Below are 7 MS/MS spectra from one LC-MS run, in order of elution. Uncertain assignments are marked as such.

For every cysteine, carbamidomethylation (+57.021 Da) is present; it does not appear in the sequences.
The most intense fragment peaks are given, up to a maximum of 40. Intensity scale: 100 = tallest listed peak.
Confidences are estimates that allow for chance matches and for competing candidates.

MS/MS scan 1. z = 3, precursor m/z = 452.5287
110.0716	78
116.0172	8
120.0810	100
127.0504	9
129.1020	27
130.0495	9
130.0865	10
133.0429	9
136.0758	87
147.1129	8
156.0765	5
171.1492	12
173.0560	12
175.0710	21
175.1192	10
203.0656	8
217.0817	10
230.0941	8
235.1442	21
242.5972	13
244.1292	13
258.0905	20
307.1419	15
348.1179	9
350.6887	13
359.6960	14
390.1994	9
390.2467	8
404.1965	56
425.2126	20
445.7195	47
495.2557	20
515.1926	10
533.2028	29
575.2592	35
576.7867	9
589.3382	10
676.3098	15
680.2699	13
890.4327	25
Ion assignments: 147.1129 = y1+ +K; 307.1419 = y2+ +C; 404.1965 = y3+ +P; 575.2592 = y5+ +GN; 676.3098 = y6+ +T; 244.1292 = b2+ +KD; 533.2028 = b4+ +EC; 680.2699 = b5+ +F; 129.1020 = y1-H2O+; 130.0865 = y1-NH3+; 515.1926 = b4-H2O+; 120.0810 = Imm-F; 133.0429 = Imm-C(cam)
Call: KDECFTGNPCK
Estimated probability: 0.99
Mods: only the fixed ones
Elemental formula: C55H86N16O20S2
Share of listed intensity explained: 40%
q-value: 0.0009
Measured neutral mass: 1354.564 Da

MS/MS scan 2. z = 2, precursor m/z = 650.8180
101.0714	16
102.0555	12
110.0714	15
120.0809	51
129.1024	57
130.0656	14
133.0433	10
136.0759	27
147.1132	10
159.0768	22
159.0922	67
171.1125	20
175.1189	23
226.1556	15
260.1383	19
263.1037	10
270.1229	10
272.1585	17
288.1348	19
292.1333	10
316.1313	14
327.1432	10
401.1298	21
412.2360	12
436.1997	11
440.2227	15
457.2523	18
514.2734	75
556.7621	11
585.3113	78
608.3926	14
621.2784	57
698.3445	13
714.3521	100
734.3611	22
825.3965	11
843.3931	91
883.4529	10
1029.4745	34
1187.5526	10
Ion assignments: 175.1189 = y1+ +R; 457.2523 = y5+; 514.2734 = y6+ +G; 585.3113 = y7+ +A; 714.3521 = y8+ +E; 843.3931 = y9+ +E; 1029.4745 = y10+ +W; 1187.5526 = y12+ +GT; 171.1125 = b2+ +LG; 272.1585 = b3+ +T; 556.7621 = y11-H2O++; 159.0768 = int. GT; 260.1383 = int. TW-CO; 270.1229 = int. TW-H2O; 288.1348 = int. TW; 316.1313 = int. WE; 102.0555 = Imm-E; 159.0922 = Imm-W
Call: LGTWEEAGGGPAR
Estimated probability: 0.99
Mods: none
Elemental formula: C56H85N17O19
Share of listed intensity explained: 60%
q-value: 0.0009
Measured neutral mass: 1299.621 Da

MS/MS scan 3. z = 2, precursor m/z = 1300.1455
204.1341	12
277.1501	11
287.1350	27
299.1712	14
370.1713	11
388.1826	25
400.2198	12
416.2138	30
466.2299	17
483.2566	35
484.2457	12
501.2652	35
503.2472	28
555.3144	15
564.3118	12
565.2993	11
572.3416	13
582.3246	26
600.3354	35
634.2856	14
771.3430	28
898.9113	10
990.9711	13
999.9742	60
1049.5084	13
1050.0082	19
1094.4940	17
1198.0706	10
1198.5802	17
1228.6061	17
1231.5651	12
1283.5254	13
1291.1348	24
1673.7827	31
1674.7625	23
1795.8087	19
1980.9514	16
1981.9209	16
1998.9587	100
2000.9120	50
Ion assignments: 204.1341 = y2+ +GK; 416.2138 = y4+ +PD; 503.2472 = y5+ +S; 634.2856 = y6+ +M; 771.3430 = y7+ +H; 1094.4940 = y10+ +SHV; 1231.5651 = y11+ +H; 1673.7827 = y16+; 1998.9587 = y19+ +PLD; 999.9742 = y19++; 1049.5084 = y20++ +V; 1198.5802 = y23++ +GQL; 388.1826 = b4+; 501.2652 = b5+ +L; 600.3354 = b6+ +V; 1198.0706 = b23++; 1980.9514 = y19-H2O+; 1981.9209 = y19-NH3+; 990.9711 = y19-H2O++; 370.1713 = b4-H2O+; 483.2566 = b5-H2O+; 484.2457 = b5-NH3+; 582.3246 = b6-H2O+; 572.3416 = a6+; 1291.1348 = precursor-NH3++; 287.1350 = int. TGQ; 299.1712 = int. GQL; 400.2198 = int. TGQL; 1050.0082 = y20++ isotope
Call: TTGQLVPLDTGGNLHSHVHMSPDGK selected as M+1
Estimated probability: 0.99
Mods: none
Elemental formula: C110H176N34O37S
Share of listed intensity explained: 78%
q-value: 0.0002
Measured neutral mass: 2598.276 Da (M+1 peak)

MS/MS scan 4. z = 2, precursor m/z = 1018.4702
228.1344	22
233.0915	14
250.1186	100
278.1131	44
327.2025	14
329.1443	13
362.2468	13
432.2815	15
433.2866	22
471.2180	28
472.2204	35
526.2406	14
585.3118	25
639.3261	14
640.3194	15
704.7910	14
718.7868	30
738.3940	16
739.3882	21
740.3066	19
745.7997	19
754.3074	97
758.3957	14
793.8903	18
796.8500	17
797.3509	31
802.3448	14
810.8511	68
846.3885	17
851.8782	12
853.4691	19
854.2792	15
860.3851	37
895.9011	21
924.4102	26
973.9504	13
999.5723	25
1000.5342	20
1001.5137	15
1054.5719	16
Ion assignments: 1054.5719 = y11+; 278.1131 = b2+ +NY; 854.2792 = b8+; 718.7868 = b13++; 754.3074 = b14++ +A; 810.8511 = b15++ +L; 860.3851 = b16++ +V; 895.9011 = b17++ +A; 924.4102 = b18++ +G; 973.9504 = b19++ +V; 228.1344 = y3-H2O+; 745.7997 = b14-NH3++; 802.3448 = b15-NH3++; 851.8782 = b16-NH3++; 250.1186 = a2+; 327.2025 = int. VAGV; 526.2406 = int. PYGHA; 639.3261 = int. PYGHAL
Call: NYDDGSSDKPYGHALVAGVA
Estimated probability: 0.99
Mods: none
Elemental formula: C88H130N24O32
Share of listed intensity explained: 58%
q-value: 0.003
Measured neutral mass: 2034.926 Da

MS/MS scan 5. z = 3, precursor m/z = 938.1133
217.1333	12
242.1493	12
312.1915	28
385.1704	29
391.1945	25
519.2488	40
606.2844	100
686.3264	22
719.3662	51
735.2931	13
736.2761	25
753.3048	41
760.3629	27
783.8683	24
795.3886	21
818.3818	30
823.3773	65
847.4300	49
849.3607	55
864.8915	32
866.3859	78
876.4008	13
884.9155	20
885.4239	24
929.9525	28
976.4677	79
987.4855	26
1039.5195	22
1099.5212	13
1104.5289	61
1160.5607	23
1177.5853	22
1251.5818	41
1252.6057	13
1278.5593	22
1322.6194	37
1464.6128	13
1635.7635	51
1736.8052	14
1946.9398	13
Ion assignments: 391.1945 = y3+ +SER; 519.2488 = y5+ +GA; 606.2844 = y6+ +S; 719.3662 = y7+ +I; 847.4300 = y8+ +Q; 976.4677 = y9+ +E; 1104.5289 = y10+ +Q; 1251.5818 = y11+ +F; 1322.6194 = y12+ +A; 1635.7635 = y15+ +PSE; 818.3818 = y15++; 1736.8052 = y16+ +T; 1946.9398 = y18+ +PI; 753.3048 = b7+; 866.3859 = b8+ +I; 1177.5853 = b11+ +PIT; 735.2931 = b7-H2O+; 242.1493 = int. QI; 312.1915 = int. PIT; 385.1704 = int. PSEA
Call: [+43.0058]-HFGGSSHIPITPSEAFQEQISGASER
Estimated probability: 0.85
Mods: carbamylation on the N-terminus
Elemental formula: C121H182N36O42
Share of listed intensity explained: 62%
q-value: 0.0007
Measured neutral mass: 2811.318 Da

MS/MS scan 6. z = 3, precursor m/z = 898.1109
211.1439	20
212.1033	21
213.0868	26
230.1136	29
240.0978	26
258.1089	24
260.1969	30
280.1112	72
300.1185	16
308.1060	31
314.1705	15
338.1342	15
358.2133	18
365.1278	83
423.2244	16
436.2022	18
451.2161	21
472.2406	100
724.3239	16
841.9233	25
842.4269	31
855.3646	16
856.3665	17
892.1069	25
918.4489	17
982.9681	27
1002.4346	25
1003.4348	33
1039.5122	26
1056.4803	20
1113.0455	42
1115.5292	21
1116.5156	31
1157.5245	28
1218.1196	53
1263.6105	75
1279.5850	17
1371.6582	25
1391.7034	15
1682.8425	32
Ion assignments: 1056.4803 = y8+; 1157.5245 = y9+ +T; 1371.6582 = y11+ +TL; 1682.8425 = y14+ +PTL; 841.9233 = y14++; 308.1060 = b2+ +CF; 365.1278 = b3+ +G; 280.1112 = a2+; 842.4269 = y14++ isotope
Call: CFGVTDTLNPTLTLTSDCDKLYR selected as M+2
Estimated probability: 0.85
Also possible: CFGVTDTLN[+0.9840]PTLTLTSDCDKLYR selected as M+1 (0.05)
The extra dalton could be deamidation or an isotope peak.
Mods: only the fixed ones
Elemental formula: C115H184N30O40S2
Share of listed intensity explained: 29%
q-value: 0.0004
Measured neutral mass: 2691.311 Da (M+2 peak)

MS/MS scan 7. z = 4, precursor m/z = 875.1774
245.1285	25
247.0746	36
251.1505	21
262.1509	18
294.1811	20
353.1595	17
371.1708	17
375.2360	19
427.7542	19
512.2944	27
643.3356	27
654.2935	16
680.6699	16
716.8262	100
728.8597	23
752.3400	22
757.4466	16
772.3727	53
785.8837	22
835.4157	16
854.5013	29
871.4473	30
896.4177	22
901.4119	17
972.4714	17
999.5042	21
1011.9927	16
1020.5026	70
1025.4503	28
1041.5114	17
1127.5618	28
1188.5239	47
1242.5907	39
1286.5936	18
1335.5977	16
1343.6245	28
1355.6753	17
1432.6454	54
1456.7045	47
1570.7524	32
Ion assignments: 262.1509 = y2+ +SR; 375.2360 = y3+ +L; 512.2944 = y4+ +H; 643.3356 = y5+ +M; 772.3727 = y6+ +E; 871.4473 = y7+ +V; 999.5042 = y8+ +Q; 1127.5618 = y9+ +Q; 1242.5907 = y10+ +D; 1355.6753 = y11+ +L; 1570.7524 = y13+ +NT; 785.8837 = y13++; 835.4157 = y14++ +V; 680.6699 = y17+++ +PSW; 1343.6245 = b12+; 1456.7045 = b13+ +L; 728.8597 = b13++; 1020.5026 = b18++; 251.1505 = int. LH; 353.1595 = int. PSW-H2O; 371.1708 = int. PSW
Call: AVDELNLHSYSNLPSWVNTLDQQVEMHLSR selected as M+2
Estimated probability: 0.80
Also possible: AVDELN[+0.9840]LHSYSNLPSWVNTLDQQVEMHLSR selected as M+1 (0.10); AVDELNLHSYSN[+0.9840]LPSWVNTLDQQVEMHLSR selected as M+1 (0.10)
The extra dalton could be deamidation or an isotope peak.
Measured neutral mass: 3496.680 Da (M+2 peak)

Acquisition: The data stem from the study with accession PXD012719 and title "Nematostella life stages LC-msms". Sample: Nematostella vectensis. The digestion used trypsin. Note that the data were acquired on Q Exactive with HCD fragmentation.